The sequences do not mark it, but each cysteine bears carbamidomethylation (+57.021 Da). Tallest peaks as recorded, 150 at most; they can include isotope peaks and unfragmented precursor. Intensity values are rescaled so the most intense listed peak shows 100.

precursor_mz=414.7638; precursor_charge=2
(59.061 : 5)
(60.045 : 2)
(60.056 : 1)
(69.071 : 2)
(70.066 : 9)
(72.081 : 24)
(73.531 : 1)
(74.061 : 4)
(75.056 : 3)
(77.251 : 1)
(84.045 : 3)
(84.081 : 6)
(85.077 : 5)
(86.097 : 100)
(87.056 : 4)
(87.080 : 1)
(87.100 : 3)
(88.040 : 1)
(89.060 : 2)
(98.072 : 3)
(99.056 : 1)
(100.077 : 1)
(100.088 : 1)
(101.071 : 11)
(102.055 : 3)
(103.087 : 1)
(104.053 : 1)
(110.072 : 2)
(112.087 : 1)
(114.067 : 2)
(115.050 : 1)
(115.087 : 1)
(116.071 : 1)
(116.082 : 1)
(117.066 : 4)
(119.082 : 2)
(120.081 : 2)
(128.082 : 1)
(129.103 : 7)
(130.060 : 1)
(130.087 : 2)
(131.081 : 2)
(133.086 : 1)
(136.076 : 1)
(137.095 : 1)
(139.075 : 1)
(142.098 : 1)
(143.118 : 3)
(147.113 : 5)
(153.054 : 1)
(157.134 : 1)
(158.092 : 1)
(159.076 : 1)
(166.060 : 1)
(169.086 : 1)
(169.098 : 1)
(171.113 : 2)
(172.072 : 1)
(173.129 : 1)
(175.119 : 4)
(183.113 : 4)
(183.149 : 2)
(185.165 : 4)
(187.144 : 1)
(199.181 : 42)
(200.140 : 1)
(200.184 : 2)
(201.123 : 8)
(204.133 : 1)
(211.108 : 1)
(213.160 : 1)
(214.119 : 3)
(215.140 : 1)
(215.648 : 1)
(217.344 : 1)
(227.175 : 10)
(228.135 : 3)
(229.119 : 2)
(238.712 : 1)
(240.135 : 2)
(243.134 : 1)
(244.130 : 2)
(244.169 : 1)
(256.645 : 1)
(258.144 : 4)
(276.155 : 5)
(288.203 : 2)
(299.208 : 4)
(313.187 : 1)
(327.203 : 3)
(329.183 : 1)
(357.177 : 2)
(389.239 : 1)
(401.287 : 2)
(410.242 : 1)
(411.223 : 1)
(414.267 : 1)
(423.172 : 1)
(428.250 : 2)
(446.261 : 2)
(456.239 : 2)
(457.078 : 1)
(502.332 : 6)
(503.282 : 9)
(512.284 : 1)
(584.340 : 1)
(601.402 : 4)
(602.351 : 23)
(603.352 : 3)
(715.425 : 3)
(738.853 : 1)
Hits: {"LIVGGLEK": "firm"}
Modified residues: none; Elemental formula: C38H69N9O11; Calculated mass: 827.5117 Da; Precursor mass error: +1.7 ppm; Matched intensity: 65%; Backbone bonds with an ion: 6 of 7; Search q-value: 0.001; Protein match: Lysine--tRNA ligase (lysS, B0M9C2); Position in protein: 234-241; Observed mass: 827.513 Da; Residues the ladder does not order: none
Labelled peaks: 72.08 [Imm-V], 84.05 [Imm-E-H2O], 84.08 [Imm-K-NH3], 86.10 [Imm-L/I], 87.06 [int(GG-CO)], 87.10 [Imm-L/I 13C], 102.06 [Imm-E], 115.05 [int(GG)], 129.10 [y1-H2O], 130.09 [y1-NH3], 143.12 [int(GL-CO)], 147.11 [y1], 171.11 [int(GL)], 185.17 [int(IV-CO)], 199.18 [a2], 200.18 [a2 13C], 213.16 [int(IV)], 214.12 [int(VGG)], 215.14 [int(LE-CO)], 227.18 [b2], 228.14 [int(GGL)], 243.13 [int(LE)], 258.14 [y2-H2O], 276.16 [y2], 327.20 [int(IVGG)], 357.18 [int(GGLE)], 389.24 [y3], 428.25 [y4-H2O], 446.26 [y4], 503.28 [y5], 584.34 [y6-H2O], 602.35 [y6], 603.35 [y6 13C]

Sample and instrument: The study covers Anaerostipes caccae and Pseudoramibacter alactolyticus. Sample conditions: material: cells; time: mid-exponential phase. The digest was prepared with trypsin. Measured on Q Exactive (HCD).